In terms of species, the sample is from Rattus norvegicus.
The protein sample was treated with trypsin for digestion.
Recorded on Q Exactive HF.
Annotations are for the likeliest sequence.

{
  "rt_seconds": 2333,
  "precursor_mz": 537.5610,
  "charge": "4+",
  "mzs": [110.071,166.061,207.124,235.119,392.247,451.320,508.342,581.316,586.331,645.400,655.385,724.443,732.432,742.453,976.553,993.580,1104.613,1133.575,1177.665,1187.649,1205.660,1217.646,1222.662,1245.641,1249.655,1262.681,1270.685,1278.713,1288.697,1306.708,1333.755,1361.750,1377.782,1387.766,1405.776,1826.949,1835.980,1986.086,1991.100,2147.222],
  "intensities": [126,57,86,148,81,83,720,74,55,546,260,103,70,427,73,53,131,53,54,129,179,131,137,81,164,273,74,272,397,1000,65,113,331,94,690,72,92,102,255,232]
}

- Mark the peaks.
  b9	1306.708
y2	508.342
b10	1405.776
y3	645.400
y4	742.453
b9-H2O	1288.697
a10	1377.782
a9	1278.713
precursor	2147.222
b8	1205.660
internal PH	235.119
b7	1104.613
b8-H2O	1187.649
imm. H	110.071
y4-H2O	724.443
b10-H2O	1387.766
internal PH-CO	207.124
y1	451.320
b1	392.247
b6	976.553
b4	732.432
a8	1177.665

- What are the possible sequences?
  [+304.2071]-SPSRPFQTTVPHGK[+304.2071]
Probability correct: 99%
Other candidates: none found

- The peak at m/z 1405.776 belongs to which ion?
  m/z 1405.776, ion b10, the first 10 residues (SPSRPFQTTV), charge 1+.

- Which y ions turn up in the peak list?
  y1, y2, y3 and y4.